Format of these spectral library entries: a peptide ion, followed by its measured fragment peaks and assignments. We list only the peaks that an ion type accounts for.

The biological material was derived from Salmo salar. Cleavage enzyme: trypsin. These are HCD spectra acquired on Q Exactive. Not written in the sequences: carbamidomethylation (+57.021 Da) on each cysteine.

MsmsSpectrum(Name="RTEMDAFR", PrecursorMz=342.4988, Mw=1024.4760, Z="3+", moz=[387.198, 104.053, 508.251, 393.224, 175.119, 359.203, 322.187, 120.081, 258.156, 305.161, 491.224, 159.076, 102.055, 158.092, 490.240, 112.087, 633.265, 157.108, 240.146, 518.238, 191.118, 230.161, 241.129, 219.113, 187.071, 370.171, 369.189, 376.198, 639.294], intensity=[100, 72, 59, 57, 49, 46, 43, 30, 20, 15, 15, 13, 12, 12, 10, 10, 10, 9, 9, 8, 7, 6, 5, 5, 5, 5, 4, 3, 2], ion=["b3", "imm(M)", "y4", "y3", "y1", "a3", "y2", "imm(F)", "b2", "y2-NH3", "y4-NH3", "int. DA-CO", "imm(E)", "y1-NH3", "y4-H2O", "imm(R-NH3)", "b5", "y1-H2O", "b2-H2O", "b4", "int. AF-CO", "a2", "b2-NH3", "int. AF", "int. DA", "b3-NH3", "b3-H2O", "y3-NH3", "y5"])
Posterior probability: 0.99

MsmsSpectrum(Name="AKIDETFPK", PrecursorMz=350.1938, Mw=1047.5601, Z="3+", moz=[129.102, 244.165, 120.081, 147.113, 226.155, 130.086, 391.233, 200.139, 102.055, 229.118, 492.279, 603.316, 101.108, 428.249, 295.212, 357.213, 183.113, 718.333, 245.076, 245.128, 557.294, 313.222, 122.587, 486.253, 480.264, 320.669, 217.132, 736.347, 227.139, 346.124, 196.120, 621.321, 358.160, 658.342], intensity=[100, 96, 86, 34, 22, 19, 18, 14, 14, 11, 8, 8, 7, 7, 6, 6, 4, 4, 4, 4, 4, 3, 3, 3, 3, 3, 3, 2, 2, 2, 2, 2, 2, 2], ion=["y1-H2O", "y2", "imm(F)", "y1", "y2-H2O", "y1-NH3", "y3", "b2", "imm(E)", "int. ID", "y4", "y5-H2O", "imm(K)", "b4", "b3-H2O", "int. KID", "b2-NH3", "y6-H2O", "int. DE", "int. FP", "b5", "b3", "y2²⁺", "int. KIDE", "y8-H2O²⁺", "b6-H2O²⁺", "int. FP-CO", "y6", "y2-NH3", "int. DET", "y3²⁺", "y5", "int. IDE", "b6"])
Posterior probability: 0.99

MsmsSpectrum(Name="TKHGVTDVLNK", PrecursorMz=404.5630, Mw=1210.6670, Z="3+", moz=[129.102, 110.072, 147.113, 261.156, 130.086, 374.240, 473.309, 244.128, 588.334, 370.191, 316.150, 689.381, 361.185, 230.150, 262.155, 258.145, 523.301, 491.767, 838.435, 101.107, 739.369, 422.253, 303.671, 184.107], intensity=[100, 50, 48, 35, 34, 28, 14, 13, 12, 12, 9, 8, 8, 7, 7, 7, 6, 6, 6, 4, 4, 4, 4, 4], ion=["y1-H2O", "imm(H)", "y1", "y2", "y1-NH3", "y3", "y4", "y2-NH3", "y5", "b7²⁺", "int. VTD", "y6", "b7-H2O²⁺", "b2", "b5²⁺", "int. GVT", "b5", "y9²⁺", "b8", "imm(K)", "b7", "int. KHGV", "b6-H2O²⁺", "b3²⁺"])
Posterior probability: 0.99

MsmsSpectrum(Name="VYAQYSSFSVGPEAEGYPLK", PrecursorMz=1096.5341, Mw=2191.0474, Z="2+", moz=[263.140, 235.145, 357.251, 136.076, 1060.535, 363.167, 200.103, 334.178, 1246.635, 147.113, 1003.514, 577.338, 211.144, 183.150, 101.072, 235.109, 1159.605, 462.237, 292.132, 129.103, 260.198, 207.113, 520.314, 130.087, 625.296, 183.077, 526.233, 777.414, 706.380, 318.145, 298.141, 227.103, 155.082, 1480.729, 284.124, 316.166, 251.104, 361.152, 431.228, 450.197, 1730.839, 466.193, 120.081, 1042.523, 201.088, 379.162, 421.209, 339.241, 920.937, 647.269, 781.350, 928.418, 223.108], intensity=[100, 89, 88, 75, 70, 58, 41, 33, 24, 24, 24, 24, 19, 19, 19, 19, 16, 16, 14, 13, 10, 10, 10, 10, 10, 9, 9, 9, 9, 9, 9, 9, 8, 8, 7, 7, 6, 6, 5, 5, 5, 5, 5, 5, 5, 4, 4, 4, 4, 4, 4, 4, 3], ion=["b2", "a2", "y3", "imm(Y)", "y10", "int. YAQ", "int. AQ", "b3", "y12", "y1", "y9", "y5", "int. PL", "int. PL-CO", "imm(Q)", "int. YA", "y11", "b4", "int. QY", "y1-H2O", "y2", "int. YA-CO", "y4", "y1-NH3", "b5", "int. EA-H2O", "int. YAQY", "y7", "y6", "int. GYP", "int. PEA", "int. PE", "int. GP", "y14", "int. GPE", "b3-H2O", "int. YS", "int. QYS-H2O", "int. GYPL", "int. AQYS", "y16", "int. QYSS", "imm(F)", "y10-H2O", "int. EA", "int. QYS", "int. SFSV", "y3-H2O", "y17-H2O²⁺", "int. PEAEGY", "b7-H2O", "b8-H2O", "int. YS-CO"])
Posterior probability: 0.99